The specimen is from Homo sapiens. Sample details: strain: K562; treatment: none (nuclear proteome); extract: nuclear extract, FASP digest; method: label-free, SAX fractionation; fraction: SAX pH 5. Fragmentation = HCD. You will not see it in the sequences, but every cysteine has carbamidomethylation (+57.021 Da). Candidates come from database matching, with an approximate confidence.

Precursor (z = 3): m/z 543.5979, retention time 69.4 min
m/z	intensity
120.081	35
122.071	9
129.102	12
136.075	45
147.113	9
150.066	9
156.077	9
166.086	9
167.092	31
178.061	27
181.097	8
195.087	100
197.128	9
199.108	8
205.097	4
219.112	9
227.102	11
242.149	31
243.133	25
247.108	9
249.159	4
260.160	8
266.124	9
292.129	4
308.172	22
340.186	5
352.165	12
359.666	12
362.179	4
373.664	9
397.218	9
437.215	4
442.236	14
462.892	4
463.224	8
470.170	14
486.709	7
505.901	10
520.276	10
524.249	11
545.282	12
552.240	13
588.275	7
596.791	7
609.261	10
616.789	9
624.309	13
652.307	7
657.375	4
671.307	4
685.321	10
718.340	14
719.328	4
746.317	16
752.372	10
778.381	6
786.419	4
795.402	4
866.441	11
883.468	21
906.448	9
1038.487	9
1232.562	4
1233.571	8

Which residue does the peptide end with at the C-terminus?
Leucine or isoleucine, i.e. L/I.

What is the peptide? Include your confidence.
GHLEN[+0.9840]GHPELFHQL, probability 99%

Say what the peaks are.
195.087 is b2+; 120.081 is immonium F; 242.149 is y2-H2O+; 167.092 is a2+; 243.133 is y2-NH3+; 308.172 is b3+; 883.468 is y7+; 746.317 is b7+; 442.236 is y7++; 624.309 is int PELFH; 552.240 is b5+; 866.441 is y7-NH3+; 227.102 is int PE; 524.249 is a5+; 609.261 is b6+; 752.372 is int PELFHQ; 685.321 is b12++; 616.789 is b11++; 266.124 is int HQ; 373.664 is b7++; 397.218 is y3+; 219.112 is b4++; 199.108 is int PE-CO; 260.160 is y2+; 652.307 is y11-H2O++; 588.275 is y10-NH3++; 486.709 is b9++; 596.791 is y10++; 340.186 is int PEL; 1232.562 is b11+; 786.419 is y6+; 657.375 is y5+; 437.215 is b4+

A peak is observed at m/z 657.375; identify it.
m/z 657.375 is due to y5+, that is, the last 5 residues (LFHQL), charge 1+.

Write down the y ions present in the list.
y2, y3, y5, y6, y7 and y10.

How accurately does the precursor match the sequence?
theoretical_mz=543.5987; error=-1.5 ppm.